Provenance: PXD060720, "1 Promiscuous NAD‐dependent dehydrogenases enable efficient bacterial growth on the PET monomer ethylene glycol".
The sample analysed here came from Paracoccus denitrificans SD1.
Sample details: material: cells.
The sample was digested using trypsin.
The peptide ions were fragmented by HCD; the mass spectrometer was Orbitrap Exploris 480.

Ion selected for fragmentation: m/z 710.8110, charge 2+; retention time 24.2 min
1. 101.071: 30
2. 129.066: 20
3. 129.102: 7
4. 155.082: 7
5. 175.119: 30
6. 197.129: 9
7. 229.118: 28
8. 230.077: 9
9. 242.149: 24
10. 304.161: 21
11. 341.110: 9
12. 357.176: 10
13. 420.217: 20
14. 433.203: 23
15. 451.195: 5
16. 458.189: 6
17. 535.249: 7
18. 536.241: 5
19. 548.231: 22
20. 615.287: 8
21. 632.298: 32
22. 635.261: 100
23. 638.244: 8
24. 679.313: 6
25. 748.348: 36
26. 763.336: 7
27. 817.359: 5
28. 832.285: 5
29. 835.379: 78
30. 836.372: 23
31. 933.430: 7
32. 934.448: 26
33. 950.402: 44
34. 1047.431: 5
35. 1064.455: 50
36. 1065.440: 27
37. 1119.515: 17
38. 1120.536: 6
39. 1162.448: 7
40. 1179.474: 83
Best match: no peptide assigned
Observed mass: 1419.607 Da